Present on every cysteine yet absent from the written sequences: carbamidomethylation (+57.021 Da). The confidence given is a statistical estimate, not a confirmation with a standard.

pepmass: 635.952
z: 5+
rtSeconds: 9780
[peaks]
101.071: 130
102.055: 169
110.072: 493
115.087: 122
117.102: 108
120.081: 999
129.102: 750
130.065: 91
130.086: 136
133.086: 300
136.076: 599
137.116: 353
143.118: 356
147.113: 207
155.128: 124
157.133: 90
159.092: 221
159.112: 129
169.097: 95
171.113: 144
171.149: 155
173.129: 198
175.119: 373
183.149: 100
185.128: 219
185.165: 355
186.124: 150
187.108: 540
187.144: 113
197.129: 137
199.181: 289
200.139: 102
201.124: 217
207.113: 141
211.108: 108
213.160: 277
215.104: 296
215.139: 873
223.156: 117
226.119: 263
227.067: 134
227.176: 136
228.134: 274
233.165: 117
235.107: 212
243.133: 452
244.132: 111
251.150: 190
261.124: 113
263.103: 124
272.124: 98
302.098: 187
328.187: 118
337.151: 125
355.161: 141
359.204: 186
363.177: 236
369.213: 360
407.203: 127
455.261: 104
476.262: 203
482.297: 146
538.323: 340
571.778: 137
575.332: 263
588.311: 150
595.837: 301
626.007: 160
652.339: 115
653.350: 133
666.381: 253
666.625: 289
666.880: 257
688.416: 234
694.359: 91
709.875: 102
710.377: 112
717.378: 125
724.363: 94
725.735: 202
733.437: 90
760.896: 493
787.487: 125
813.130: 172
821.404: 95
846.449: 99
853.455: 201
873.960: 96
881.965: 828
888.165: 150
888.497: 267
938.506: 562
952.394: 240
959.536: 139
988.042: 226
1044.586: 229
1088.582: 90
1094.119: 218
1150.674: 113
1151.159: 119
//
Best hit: IEDGVPQHLVLVLGGKSQDDVSRFAQVIR
Probability correct: 99%
PTMs: none | Elemental formula: C140H231N41O43 | Monoisotopic mass: 3174.7149 Da | Intensity explained: 44% | Bonds covered: 16 of 28 | Protein's organism: Homo sapiens
Fragment ions:
101.071  Imm-Q
102.055  Imm-E
110.072  Imm-H
120.081  Imm-F
175.119  y1
215.139  a2
228.134  int LGG
243.133  b2
272.124  int DGV
302.098  int EDG
363.177  int PQH
476.262  int PQHL
538.323  y9++
575.332  int PQHLV
588.311  y16+++
595.837  y10++
626.007  y17+++
653.350  y11++
688.416  int PQHLVL
717.378  y12++
733.437  y6
760.896  y13++
813.130  y22+++
853.455  y15++
881.965  y16++
888.165  y24+++
888.497  y24+++ M+1
938.506  y17++
959.536  y8-NH3
988.042  y18++
1044.586  y19++
1088.582  b10
1094.119  y20++

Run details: Material from Homo sapiens was analysed. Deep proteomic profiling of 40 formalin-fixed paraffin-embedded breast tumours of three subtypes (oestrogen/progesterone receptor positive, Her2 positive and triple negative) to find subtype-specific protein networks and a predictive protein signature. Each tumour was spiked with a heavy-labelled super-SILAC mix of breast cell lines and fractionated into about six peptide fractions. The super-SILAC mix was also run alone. Cleavage enzyme: trypsin. Note that fragmentation was by HCD.